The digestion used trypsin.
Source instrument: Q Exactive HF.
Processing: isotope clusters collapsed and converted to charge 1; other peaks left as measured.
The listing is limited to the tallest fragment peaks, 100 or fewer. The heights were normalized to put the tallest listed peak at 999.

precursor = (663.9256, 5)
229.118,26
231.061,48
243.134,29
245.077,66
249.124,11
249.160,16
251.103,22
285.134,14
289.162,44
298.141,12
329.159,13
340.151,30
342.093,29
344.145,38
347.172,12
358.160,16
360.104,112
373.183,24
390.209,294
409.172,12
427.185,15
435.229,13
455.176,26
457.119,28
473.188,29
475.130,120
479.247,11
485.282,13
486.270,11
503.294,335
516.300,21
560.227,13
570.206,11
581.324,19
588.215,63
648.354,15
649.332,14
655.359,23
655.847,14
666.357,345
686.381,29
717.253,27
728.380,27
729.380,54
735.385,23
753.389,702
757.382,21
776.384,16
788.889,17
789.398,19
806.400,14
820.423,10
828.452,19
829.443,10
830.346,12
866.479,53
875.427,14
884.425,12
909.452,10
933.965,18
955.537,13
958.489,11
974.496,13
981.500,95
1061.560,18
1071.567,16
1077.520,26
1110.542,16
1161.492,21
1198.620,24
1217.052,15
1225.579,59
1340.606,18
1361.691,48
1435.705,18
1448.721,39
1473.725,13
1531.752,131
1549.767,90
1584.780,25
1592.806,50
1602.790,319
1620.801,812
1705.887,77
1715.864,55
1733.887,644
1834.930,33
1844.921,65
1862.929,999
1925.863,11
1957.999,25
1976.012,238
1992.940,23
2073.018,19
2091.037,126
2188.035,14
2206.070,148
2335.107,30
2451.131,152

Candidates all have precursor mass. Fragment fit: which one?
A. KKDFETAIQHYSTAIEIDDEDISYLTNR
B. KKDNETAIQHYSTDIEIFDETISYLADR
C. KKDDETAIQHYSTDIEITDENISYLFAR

Candidate A.

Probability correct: 0.99
Peak labels:
internal-ID: 229.118
internal-DD: 231.061
internal-IE: 243.134
internal-DE: 245.077
internal-YS: 251.103
y_2: 289.162
internal-EID-H2O: 340.151
internal-DDE-H2O: 342.093
internal-IDD: 344.145
internal-EID: 358.160
internal-DDE: 360.104
y_3-NH3: 373.183
y_3: 390.209
internal-EIDD: 473.188
internal-DDED: 475.130
y_4-H2O: 485.282
y_4-NH3: 486.270
y_4: 503.294
y_5-NH3: 649.332
y_5: 666.357
y_6-H2O: 735.385
y_6: 753.389
b_7: 820.423
y_7: 866.479
y_8: 981.500
b_9: 1061.560
y_9: 1110.542
b_10: 1198.620
b_21-NH3²⁺: 1217.052
y_10: 1225.579
y_11: 1340.606
b_11: 1361.691
b_12: 1448.721
b_13-H2O: 1531.752
b_13: 1549.767
a_14: 1592.806
b_14-H2O: 1602.790
b_14: 1620.801
a_15: 1705.887
b_15-H2O: 1715.864
b_15: 1733.887
a_16: 1834.930
b_16-H2O: 1844.921
b_16: 1862.929
b_17-H2O: 1957.999
b_17: 1976.012
b_18-H2O: 2073.018
b_18: 2091.037
b_19: 2206.070
b_20: 2335.107